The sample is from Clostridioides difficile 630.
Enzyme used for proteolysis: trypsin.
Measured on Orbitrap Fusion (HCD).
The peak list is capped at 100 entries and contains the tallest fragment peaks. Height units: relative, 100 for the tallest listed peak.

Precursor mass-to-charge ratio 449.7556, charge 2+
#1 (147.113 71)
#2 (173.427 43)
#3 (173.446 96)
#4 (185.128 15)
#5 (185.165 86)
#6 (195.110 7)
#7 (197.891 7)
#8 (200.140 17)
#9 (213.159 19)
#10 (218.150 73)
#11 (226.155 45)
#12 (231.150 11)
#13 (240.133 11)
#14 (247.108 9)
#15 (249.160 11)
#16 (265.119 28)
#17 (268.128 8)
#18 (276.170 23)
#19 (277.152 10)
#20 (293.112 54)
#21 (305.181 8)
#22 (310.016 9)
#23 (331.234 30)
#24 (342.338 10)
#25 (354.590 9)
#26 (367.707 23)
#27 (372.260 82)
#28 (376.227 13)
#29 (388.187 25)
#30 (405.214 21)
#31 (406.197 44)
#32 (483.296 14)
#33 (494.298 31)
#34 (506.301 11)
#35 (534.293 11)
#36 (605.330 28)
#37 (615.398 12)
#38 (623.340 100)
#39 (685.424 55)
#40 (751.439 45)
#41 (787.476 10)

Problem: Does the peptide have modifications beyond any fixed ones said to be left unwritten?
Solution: No, there is none to report.

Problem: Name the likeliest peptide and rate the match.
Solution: FKEYLAK
Confidence: very strong, 99%

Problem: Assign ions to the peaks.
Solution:
623.34	y5
218.15	y2
147.11	y1
751.44	y6
406.20	internal EYL
494.30	y4
331.23	y3
605.33	y5-H2O
388.19	b3-NH3
367.71	y6-NH3^2
276.17	b2
405.21	b3
200.14	y2-H2O
534.29	internal KEYL

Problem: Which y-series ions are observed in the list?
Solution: y1, y2, y3, y4, y5 and y6.

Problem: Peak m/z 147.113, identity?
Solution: The identity of the m/z 147.113 peak is y1: the last residue (K), charge 1+.